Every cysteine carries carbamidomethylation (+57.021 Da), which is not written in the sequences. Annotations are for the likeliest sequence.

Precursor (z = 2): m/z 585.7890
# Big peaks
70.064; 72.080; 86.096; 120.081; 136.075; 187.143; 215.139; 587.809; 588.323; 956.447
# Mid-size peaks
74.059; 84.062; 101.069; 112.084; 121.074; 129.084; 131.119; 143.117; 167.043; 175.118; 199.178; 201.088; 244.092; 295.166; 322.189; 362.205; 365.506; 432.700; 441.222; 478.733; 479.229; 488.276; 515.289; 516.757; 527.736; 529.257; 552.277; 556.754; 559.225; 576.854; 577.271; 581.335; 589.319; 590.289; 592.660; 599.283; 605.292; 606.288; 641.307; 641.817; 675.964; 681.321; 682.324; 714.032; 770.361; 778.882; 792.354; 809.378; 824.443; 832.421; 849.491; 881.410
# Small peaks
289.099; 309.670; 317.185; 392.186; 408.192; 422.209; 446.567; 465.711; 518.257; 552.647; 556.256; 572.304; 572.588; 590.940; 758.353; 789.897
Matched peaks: y1 +R (175.12), y2 +F (322.19), y4 +TE (552.28), y5 +E (681.32), y6 +Q (809.38), y7 +F (956.45), b2 +TL (215.14), b3 +F (362.21), y6-NH3 (792.35), a1 (74.06), a2 (187.14), int(LFQE) (518.26), imm L/I (86.10), imm Q (101.07), imm F (120.08)
First choice: TLFQETEFR (confidence 50%) or TIFQETEFR (confidence 50%)
Mass alone cannot separate the I and L versions.
Neutral mass: 1169.563 Da

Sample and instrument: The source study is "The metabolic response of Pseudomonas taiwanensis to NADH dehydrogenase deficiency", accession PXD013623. This sample is of Pseudomonas taiwanensis origin. Conditions of this sample: strain: VLB120; material: cells. enzyme=trypsin. The data come from 6550 iFunnel Q-TOF LC/MS.